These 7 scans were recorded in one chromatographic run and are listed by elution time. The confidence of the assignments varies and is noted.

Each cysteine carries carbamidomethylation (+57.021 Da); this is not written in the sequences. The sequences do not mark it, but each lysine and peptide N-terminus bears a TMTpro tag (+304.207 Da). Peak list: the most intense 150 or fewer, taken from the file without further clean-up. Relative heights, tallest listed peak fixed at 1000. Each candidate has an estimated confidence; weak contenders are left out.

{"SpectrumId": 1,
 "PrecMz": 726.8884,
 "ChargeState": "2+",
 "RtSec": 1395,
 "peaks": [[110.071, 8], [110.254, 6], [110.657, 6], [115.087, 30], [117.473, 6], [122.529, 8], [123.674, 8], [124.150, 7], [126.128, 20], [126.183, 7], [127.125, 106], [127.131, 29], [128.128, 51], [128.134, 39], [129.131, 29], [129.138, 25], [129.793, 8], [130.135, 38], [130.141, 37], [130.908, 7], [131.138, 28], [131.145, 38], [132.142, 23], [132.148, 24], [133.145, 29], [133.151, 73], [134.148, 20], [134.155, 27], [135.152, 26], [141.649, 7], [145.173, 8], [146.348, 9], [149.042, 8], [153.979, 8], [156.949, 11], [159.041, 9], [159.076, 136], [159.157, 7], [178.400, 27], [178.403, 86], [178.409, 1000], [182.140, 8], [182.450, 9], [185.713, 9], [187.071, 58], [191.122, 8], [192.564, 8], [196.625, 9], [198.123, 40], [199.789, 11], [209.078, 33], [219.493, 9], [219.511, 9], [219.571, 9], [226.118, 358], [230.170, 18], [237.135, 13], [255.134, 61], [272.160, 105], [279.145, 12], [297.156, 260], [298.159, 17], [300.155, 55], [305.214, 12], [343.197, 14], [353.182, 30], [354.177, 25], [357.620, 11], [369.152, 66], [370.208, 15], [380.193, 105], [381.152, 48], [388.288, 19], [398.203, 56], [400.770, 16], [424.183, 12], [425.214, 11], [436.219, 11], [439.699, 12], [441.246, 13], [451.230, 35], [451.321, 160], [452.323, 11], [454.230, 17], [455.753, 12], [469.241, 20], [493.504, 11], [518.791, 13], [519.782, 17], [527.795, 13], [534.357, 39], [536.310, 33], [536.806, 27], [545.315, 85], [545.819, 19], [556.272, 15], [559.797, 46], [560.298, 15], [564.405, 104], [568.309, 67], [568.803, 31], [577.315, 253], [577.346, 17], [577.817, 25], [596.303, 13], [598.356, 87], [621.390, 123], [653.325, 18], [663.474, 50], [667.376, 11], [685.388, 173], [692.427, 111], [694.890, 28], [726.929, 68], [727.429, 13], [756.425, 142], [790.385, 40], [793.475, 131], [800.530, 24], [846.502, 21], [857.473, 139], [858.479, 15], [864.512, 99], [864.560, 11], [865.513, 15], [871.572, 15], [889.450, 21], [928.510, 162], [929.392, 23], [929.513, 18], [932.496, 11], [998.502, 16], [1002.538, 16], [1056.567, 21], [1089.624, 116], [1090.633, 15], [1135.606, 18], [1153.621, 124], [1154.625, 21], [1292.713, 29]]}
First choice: unidentified

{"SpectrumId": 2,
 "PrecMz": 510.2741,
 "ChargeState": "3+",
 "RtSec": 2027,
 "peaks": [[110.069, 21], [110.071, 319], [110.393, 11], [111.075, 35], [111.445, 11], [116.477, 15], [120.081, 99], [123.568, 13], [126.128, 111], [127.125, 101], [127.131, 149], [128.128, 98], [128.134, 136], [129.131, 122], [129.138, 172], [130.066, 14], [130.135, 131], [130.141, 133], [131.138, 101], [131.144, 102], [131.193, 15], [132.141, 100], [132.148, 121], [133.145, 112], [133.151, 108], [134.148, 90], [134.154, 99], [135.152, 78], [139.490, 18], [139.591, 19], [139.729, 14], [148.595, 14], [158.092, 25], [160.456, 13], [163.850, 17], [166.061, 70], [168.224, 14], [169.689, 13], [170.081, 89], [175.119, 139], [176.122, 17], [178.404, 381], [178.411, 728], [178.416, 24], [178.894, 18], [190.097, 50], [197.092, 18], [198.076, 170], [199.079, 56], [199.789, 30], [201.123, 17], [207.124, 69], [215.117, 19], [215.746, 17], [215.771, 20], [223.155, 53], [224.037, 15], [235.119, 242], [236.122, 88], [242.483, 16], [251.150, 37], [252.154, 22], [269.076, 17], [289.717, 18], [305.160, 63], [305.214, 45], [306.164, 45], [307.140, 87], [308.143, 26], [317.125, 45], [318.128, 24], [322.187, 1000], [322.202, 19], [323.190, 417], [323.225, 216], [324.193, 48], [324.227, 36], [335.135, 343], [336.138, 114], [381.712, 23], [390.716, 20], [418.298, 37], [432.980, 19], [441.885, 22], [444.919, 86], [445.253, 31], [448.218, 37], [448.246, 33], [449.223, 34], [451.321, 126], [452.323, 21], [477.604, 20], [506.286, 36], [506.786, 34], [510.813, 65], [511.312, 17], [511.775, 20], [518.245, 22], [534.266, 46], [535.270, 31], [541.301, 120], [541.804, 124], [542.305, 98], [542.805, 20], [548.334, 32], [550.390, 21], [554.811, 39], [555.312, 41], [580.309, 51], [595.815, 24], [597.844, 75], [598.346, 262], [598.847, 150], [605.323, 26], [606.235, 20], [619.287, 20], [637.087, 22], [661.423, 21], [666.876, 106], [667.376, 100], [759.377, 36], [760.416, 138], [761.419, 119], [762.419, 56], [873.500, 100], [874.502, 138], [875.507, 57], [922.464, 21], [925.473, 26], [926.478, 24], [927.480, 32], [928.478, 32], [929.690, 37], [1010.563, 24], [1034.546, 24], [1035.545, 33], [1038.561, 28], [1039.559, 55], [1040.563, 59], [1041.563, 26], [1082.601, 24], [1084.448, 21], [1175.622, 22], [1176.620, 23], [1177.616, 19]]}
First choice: none found

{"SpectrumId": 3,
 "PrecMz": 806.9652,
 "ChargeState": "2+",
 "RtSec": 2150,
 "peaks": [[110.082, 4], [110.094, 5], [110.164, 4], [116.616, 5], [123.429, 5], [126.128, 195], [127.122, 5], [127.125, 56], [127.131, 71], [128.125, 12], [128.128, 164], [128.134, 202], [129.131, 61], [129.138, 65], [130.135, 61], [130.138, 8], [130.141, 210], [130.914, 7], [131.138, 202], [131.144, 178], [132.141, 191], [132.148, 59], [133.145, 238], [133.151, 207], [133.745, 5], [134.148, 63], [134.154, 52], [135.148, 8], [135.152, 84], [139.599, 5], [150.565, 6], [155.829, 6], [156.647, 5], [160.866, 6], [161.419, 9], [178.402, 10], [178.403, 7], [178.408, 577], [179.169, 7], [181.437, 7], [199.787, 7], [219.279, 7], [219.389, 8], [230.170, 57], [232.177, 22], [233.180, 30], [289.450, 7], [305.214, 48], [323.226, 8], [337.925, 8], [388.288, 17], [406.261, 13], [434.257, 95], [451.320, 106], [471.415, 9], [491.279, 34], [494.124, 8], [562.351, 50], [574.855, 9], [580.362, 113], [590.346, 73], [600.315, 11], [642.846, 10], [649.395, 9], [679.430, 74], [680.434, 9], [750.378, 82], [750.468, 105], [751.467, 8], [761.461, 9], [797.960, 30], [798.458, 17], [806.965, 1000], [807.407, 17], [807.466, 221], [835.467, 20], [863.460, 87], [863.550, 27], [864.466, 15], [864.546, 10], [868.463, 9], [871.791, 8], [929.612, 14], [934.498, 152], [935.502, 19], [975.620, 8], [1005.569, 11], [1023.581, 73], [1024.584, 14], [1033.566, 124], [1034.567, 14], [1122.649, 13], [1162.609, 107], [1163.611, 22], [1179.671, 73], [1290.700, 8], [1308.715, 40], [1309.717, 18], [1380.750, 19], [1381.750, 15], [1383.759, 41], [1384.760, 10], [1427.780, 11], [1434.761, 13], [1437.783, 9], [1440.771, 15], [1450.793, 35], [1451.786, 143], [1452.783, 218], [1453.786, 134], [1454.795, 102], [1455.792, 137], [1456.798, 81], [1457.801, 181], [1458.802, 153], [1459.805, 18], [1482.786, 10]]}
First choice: unassigned

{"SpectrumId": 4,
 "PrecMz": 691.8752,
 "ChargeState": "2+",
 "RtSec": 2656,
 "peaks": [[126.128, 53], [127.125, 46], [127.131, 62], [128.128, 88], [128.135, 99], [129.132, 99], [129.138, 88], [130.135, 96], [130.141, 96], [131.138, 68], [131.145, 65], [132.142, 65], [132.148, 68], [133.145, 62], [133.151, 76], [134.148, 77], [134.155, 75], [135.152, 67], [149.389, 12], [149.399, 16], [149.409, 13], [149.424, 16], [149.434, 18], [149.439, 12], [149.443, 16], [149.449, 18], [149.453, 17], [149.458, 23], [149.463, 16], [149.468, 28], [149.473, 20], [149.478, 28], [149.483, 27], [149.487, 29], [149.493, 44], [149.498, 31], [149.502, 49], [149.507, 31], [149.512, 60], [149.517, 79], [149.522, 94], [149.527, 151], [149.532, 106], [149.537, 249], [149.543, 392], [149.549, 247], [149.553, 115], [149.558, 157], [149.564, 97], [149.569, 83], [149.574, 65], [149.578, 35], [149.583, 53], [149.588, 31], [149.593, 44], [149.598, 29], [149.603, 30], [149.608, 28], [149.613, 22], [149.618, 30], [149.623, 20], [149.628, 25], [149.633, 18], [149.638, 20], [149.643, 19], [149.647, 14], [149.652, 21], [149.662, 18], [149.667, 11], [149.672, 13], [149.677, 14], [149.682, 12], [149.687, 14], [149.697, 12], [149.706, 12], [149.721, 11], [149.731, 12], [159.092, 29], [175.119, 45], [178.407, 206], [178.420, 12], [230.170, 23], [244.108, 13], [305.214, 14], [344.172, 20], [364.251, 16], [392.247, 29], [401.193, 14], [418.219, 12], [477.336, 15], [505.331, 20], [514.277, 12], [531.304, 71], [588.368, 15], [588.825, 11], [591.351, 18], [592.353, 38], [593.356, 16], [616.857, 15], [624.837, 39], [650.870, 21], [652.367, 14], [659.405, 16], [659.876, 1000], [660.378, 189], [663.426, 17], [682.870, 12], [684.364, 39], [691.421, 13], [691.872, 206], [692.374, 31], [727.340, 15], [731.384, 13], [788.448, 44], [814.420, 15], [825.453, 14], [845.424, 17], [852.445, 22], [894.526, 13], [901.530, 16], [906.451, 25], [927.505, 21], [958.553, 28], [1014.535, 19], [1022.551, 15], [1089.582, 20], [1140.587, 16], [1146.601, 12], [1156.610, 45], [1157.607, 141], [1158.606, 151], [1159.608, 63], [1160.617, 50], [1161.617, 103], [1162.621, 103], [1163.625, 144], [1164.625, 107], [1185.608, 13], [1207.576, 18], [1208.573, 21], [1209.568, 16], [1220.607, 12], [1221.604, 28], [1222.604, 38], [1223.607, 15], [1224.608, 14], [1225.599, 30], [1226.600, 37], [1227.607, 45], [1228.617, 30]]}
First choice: no reliable match

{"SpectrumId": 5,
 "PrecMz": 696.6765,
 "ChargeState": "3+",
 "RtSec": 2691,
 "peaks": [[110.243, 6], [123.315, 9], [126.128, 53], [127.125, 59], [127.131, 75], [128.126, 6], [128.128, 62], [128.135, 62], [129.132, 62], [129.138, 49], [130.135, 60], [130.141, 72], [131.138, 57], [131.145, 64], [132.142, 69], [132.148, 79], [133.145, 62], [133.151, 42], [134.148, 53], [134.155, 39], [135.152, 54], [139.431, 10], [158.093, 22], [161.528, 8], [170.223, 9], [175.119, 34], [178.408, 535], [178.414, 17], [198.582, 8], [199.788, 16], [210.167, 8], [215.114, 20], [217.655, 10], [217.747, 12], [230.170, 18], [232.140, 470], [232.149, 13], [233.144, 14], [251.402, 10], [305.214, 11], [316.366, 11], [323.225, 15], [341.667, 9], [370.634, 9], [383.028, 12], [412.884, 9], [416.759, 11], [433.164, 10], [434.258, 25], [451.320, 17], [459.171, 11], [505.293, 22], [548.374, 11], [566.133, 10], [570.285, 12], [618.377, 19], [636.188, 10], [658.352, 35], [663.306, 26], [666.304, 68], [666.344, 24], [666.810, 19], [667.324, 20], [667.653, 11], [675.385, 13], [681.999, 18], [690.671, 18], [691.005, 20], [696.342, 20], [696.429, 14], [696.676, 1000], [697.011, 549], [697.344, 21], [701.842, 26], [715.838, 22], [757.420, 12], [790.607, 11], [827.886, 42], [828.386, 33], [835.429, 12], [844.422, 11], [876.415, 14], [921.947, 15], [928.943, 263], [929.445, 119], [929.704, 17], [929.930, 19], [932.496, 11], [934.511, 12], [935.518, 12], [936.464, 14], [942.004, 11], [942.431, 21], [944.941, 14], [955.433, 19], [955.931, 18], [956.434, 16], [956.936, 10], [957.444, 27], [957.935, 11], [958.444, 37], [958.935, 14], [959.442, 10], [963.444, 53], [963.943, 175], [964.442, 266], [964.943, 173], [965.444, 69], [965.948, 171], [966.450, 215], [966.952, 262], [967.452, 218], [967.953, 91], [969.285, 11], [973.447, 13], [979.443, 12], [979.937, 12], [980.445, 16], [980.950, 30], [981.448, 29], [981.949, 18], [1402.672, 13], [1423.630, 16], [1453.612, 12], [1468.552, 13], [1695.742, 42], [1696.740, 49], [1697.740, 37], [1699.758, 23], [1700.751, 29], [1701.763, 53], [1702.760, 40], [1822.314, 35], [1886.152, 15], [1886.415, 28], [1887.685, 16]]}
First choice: unassigned

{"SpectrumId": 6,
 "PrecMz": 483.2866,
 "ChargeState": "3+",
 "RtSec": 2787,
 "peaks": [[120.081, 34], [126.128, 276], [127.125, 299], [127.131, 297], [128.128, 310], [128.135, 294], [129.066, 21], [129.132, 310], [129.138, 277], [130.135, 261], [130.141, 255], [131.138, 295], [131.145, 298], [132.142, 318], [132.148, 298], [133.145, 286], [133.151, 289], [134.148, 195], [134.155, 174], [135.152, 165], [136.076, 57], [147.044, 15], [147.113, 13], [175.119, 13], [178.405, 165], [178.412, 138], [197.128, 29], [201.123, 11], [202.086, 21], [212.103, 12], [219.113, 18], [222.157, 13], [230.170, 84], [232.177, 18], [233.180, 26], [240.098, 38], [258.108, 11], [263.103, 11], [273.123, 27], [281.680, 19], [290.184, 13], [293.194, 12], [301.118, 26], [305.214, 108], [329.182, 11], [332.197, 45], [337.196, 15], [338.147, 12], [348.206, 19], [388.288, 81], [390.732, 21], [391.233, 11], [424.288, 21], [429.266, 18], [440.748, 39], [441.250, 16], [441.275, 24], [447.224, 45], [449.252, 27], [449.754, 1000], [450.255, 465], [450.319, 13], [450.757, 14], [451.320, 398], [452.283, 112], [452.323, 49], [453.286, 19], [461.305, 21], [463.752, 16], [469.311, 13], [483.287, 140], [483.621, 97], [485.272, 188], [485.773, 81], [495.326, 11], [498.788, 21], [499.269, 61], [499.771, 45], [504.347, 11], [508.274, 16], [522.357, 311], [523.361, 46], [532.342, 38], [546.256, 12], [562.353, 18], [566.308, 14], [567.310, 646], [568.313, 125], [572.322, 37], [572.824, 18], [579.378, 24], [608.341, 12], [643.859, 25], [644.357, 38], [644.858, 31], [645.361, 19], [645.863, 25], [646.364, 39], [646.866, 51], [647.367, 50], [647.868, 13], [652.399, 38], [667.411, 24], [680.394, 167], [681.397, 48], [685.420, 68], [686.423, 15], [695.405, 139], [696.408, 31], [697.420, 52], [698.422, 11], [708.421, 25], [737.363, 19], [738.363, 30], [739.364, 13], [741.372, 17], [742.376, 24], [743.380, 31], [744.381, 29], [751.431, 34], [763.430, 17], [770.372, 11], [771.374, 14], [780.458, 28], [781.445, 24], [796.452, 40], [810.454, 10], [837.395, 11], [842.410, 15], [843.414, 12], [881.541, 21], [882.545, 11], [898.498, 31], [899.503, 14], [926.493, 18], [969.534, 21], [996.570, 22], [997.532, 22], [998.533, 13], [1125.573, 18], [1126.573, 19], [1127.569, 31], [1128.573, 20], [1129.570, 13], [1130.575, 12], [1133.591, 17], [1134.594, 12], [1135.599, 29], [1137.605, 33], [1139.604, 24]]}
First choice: unidentified

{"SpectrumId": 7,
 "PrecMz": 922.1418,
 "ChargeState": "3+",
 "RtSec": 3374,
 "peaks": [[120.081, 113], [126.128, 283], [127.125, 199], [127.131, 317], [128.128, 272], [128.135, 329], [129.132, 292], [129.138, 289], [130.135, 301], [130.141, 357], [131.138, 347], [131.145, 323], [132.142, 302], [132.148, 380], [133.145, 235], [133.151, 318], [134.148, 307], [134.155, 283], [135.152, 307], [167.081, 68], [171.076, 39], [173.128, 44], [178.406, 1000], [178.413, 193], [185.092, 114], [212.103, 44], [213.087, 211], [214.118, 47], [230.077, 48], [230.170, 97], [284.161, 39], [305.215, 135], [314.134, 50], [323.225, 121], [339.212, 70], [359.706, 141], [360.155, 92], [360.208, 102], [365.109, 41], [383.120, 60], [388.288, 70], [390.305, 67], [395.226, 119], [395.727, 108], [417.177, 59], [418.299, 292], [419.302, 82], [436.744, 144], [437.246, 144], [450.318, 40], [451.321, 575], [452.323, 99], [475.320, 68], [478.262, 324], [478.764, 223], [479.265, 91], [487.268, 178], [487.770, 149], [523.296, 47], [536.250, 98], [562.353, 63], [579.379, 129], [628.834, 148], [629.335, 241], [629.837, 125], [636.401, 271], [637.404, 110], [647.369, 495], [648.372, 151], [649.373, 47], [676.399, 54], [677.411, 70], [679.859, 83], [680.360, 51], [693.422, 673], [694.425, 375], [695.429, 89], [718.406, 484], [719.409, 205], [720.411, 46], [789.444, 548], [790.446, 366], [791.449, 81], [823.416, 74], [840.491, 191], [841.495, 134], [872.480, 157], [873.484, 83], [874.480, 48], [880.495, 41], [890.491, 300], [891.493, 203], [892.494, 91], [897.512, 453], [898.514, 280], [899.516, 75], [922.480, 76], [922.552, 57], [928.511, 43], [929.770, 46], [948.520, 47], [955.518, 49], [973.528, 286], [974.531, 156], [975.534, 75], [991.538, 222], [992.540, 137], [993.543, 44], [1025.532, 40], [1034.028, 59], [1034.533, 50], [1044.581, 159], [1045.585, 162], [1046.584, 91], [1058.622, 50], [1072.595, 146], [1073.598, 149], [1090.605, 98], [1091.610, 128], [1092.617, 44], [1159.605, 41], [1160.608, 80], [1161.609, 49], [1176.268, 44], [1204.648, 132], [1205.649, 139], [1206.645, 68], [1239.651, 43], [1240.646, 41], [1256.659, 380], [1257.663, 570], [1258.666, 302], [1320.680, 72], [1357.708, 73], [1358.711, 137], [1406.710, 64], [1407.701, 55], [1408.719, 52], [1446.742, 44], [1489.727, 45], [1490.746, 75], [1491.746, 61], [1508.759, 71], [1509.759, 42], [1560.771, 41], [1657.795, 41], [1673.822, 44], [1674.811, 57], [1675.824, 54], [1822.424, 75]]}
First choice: no peptide assigned

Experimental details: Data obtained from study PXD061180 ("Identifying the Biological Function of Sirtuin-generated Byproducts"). Source species: Homo sapiens. Experimental condition: strain: HCT116; material: cell lysate; extract: soluble fraction after 48-58 °C heat gradient; multiplexed treatments: water control, O-acetyl-ADP-ribose, ADP-ribose, nicotinamide, NAD, AMP (1 mM each). Digestion protease: trypsin. How were the spectra acquired? On Orbitrap Fusion Lumos, using HCD.